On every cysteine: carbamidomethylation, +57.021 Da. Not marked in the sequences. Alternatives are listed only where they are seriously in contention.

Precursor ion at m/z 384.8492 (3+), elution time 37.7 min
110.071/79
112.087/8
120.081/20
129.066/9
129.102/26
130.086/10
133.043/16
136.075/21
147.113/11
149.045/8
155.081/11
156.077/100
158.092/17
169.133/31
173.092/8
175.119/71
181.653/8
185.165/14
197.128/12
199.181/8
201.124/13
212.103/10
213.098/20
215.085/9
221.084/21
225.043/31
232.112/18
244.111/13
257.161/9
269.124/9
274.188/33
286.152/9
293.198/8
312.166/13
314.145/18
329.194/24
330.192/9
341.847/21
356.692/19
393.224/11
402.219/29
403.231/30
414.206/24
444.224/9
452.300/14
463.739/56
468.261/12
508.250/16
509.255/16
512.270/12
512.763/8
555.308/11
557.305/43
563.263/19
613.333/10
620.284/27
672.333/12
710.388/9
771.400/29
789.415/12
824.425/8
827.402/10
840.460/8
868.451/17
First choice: KICMGCEVR
Confidence: 99%
Modifications: only the fixed ones; Molecular formula: C45H81N15O14S3; Calculated mass: 1151.5250 Da; Precursor mass error: +0.7 ppm; Bond coverage: 6 of 8; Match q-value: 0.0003; Species: Mycobacterium tuberculosis
Peak annotations: 175.119 y1 | 274.188 y2 | 403.231 y3 | 563.263 y4 | 620.284 y5 | 402.219 b3 | 158.092 y1-NH3 | 257.161 y2-NH3 | 112.087 imm. R-NH3 | 133.043 imm. C(cam)

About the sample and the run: This one is from Mycobacterium tuberculosis H37Rv. Proteins were cut into peptides with trypsin. Analysis was carried out on Orbitrap Eclipse.